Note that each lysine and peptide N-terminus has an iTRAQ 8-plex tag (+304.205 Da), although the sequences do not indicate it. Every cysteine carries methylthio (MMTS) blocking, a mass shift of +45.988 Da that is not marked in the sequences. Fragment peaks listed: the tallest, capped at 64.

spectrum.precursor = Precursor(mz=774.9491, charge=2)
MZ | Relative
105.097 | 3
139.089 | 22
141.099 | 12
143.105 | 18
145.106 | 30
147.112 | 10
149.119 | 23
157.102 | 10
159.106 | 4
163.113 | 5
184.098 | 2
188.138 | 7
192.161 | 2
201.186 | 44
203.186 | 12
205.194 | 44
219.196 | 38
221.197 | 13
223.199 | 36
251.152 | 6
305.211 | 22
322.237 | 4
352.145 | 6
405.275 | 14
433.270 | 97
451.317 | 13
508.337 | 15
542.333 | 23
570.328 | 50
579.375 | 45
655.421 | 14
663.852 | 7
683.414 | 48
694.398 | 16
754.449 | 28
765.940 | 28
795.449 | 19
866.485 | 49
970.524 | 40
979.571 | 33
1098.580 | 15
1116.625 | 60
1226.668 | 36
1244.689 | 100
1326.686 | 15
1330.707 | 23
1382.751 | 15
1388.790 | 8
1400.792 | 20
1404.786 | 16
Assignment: QHLATDAGK
Match probability: 99%
Modified residues: only the fixed ones
Calculated monoisotopic mass: 1547.8881 Da
Share of listed intensity explained: 52%
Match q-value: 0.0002
Protein: Putative hydro-lyase (Lalb_Chr22g0355131, A0A6A4NG54)
Protein positions: 18-26
Stretches of unproven order: none
Assignments: 251.152 internal HL, 305.211 intact tag, 405.275 a1, 433.270 b1, 451.317 y1, 508.337 y2, 542.333 a2, 570.328 b2, 579.375 y3, 655.421 a3, 683.414 b3, 694.398 y4, 754.449 b4, 765.940 parent-H2O 2+, 795.449 y5, 866.485 y6, 970.524 b6, 979.571 y7, 1098.580 b8, 1116.625 y8

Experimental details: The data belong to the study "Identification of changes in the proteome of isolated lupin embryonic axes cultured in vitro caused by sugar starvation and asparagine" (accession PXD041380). The study's record names Lupinus albus and Lupinus mutabilis. The study asks how sugar starvation and asparagine feeding change the proteome of lupin embryonic axes, with a focus on lipid breakdown, peroxisomes and autophagy. Embryonic axes of white lupin and Andean lupin were isolated from imbibed seeds and cultured for 96 h in the dark on Heller medium with or without 60 mM sucrose, each with or without 35 mM asparagine. Proteins were compared by multiplexed iTRAQ labelling in three independent experiments. Axes ground in liquid nitrogen, Tris buffer extraction, TCA/acetone precipitation, FASP digestion, iTRAQ 8plex labelling, pooled, high-pH reversed-phase fractionation (25 fractions), LC-MS/MS on Q Exactive. Digestion: trypsin. The mass spectrometer used for acquisition was Q Exactive.